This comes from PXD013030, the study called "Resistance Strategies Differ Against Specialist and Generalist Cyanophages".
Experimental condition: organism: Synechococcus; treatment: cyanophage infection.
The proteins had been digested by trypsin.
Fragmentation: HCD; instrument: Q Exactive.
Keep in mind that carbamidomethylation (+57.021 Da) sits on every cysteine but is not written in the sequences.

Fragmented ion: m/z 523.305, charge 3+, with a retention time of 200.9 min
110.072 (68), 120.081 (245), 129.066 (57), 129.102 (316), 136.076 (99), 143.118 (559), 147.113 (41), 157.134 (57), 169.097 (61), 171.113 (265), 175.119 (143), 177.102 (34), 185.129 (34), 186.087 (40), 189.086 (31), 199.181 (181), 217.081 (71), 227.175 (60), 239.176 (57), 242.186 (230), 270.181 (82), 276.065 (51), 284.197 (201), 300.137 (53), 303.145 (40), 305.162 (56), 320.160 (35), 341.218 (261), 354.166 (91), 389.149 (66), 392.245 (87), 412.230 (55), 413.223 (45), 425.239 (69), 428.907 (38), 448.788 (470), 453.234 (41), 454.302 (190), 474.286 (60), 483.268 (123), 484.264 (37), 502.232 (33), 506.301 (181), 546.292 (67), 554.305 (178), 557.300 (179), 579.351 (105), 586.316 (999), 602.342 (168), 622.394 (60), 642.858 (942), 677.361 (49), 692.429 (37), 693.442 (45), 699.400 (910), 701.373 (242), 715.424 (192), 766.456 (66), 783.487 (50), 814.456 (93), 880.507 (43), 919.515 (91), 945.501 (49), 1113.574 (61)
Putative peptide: GILLCDLPEILRR (confidence 99%)
Modifications: only the fixed ones
Formula: C69H122N20O19S
Calculated mass: 1566.8916 Da
Intensity explained: 55%
Bond coverage: 7 of 12
Measured neutral mass: 1566.893 Da
Residues the ladder does not order: G1-I2, P8-R12
Peak assignments: 143.118 a(2), 171.113 b(2), 175.119 y(1), 199.181 int IL-CO, 227.175 int IL, 276.065 int CD, 284.197 b(3), 389.149 int LCD, 392.245 y(6)^2, 428.907 y(10)^3, 448.788 y(7)^2, 502.232 int LLCD, 506.301 y(8)^2, 586.316 y(9)^2, 642.858 y(10)^2, 699.400 y(11)^2, 766.456 y(6)-NH3, 783.487 y(6)